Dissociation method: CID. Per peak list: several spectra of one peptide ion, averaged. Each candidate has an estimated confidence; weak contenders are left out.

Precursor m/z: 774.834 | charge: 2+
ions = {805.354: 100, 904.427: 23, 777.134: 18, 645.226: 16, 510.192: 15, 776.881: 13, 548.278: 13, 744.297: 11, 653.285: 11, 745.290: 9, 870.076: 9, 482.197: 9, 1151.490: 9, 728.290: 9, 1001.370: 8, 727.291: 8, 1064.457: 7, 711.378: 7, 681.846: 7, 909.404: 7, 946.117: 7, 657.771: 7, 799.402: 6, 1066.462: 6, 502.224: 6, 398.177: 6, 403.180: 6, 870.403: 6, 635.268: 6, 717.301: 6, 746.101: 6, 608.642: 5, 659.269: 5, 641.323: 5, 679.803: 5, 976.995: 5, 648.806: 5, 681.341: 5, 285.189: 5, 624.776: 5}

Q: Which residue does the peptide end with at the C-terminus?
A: Arginine [R].

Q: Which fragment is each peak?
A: 805.35 [y_6], 904.43 [y_7], 645.23 [b_5], 510.19 [internal YSC[Carbamidomethyl]V], 548.28 [y_4], 744.30 [b_6], 745.29 [b_6 13C], 1151.49 [y_9], 1001.37 [b_8], 1064.46 [y_8], 657.77 [y_10 2+], 403.18 [y_6 2+]

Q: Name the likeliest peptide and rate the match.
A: FSYSC[Carbamidomethyl]VPC[Carbamidomethyl]PEFR [near certain]

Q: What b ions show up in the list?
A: b5, b6 and b8.

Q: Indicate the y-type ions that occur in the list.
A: y4, y6, y7, y8, y9 and y10.

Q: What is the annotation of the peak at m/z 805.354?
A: The ion y_6 accounts for m/z 805.354: the last 6 residues (PCPEFR), charge 1+.